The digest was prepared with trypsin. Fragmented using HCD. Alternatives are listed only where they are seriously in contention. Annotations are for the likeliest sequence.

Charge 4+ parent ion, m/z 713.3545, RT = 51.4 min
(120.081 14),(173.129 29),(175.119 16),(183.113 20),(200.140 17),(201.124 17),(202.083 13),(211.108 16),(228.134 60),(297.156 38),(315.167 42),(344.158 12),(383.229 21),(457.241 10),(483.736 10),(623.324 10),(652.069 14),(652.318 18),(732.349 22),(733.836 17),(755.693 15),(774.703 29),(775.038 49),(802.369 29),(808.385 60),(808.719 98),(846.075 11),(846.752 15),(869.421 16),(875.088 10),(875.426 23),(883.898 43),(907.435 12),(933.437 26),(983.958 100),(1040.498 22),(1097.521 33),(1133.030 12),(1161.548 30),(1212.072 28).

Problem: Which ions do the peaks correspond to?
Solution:
mz,ion
175.12,y1 +R
623.32,y4 +EYR
483.74,y7^2 +EVD
733.84,y11^2
802.37,y12^2 +H
883.90,y13^2 +Y
933.44,y14^2 +V
983.96,y15^2 +T
1040.50,y16^2 +I
1097.52,y17^2 +N
1133.03,y18^2 +A
755.69,y18^3
1161.55,y19^2 +G
774.70,y19^3
1212.07,y20^2 +T
808.39,y20^3
846.08,y21^3 +L
875.09,y22^3 +S
228.13,b2 +IN
315.17,b3 +S
211.11,b2-17
297.16,b3-18
200.14,a2
173.13,internal-SL-28
183.11,internal-SL-18
201.12,internal-SL
202.08,internal-NS
344.16,internal-TGAN
120.08,imm F
775.04,y19^3 iso1
808.72,y20^3 iso1
875.43,y22^3 iso1

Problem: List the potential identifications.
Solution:
1. INSLTGANITVYHTFHDEVDEYRR: 99%

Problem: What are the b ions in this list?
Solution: b2 and b3.

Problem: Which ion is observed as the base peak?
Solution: m/z: 983.958 | Ion: y15^2 | Description: the last 15 residues (TVYHTFHDEVDEYRR), charge 2+

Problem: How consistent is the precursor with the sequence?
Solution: Taking 713.3506 as the calculated m/z, the error equals +5.5 ppm.

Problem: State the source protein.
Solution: DNA-dependent metalloprotease SPRTN (SPRTN, Q9H040), residues 141 to 164.